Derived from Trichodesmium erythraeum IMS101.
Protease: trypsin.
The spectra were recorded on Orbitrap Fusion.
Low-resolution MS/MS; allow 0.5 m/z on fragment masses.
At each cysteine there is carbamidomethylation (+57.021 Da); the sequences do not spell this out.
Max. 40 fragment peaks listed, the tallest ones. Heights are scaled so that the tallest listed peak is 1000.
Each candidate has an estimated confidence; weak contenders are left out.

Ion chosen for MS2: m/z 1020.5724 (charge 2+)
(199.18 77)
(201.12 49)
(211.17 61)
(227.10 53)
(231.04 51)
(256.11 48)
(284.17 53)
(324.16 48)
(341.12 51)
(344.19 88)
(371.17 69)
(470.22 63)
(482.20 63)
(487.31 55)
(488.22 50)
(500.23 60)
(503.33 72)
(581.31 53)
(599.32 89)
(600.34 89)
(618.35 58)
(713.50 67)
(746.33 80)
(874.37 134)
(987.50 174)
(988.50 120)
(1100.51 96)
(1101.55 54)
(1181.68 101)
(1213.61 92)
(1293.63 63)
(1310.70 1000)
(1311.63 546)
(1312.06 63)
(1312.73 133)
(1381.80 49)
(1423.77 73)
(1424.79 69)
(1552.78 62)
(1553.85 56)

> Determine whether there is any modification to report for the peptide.
Nope.

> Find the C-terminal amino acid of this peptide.
It is arginine (R).

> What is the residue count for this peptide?
It has 18 residues.

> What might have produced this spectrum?
VSSLTELPLLIQNEINTR
Estimated probability: 99%

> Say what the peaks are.
b3-H2O	256.11
b5-H2O	470.22
b5	488.22
y4	503.33
b6-H2O	599.32
y6	746.33
y7	874.37
y8	987.50
y8 isotope	988.50
y9	1100.51
y9 isotope	1101.55
y10	1213.61
y11-NH3	1293.63
y11	1310.70
y11 isotope	1311.63
y12	1423.77
y12 isotope	1424.79
y13	1552.78
y13 isotope	1553.85

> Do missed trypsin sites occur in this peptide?
Count: 0.

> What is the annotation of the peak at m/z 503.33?
The ion y4 accounts for m/z 503.33: the last 4 residues (INTR), charge 1+.

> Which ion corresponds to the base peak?
The peak at m/z 1310.70 belongs to y11, i.e. the last 11 residues (PLLIQNEINTR), charge 1+.

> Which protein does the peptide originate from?
DUF1838 domain-containing protein (Tery_1992, Q113T1), residues 210 to 227.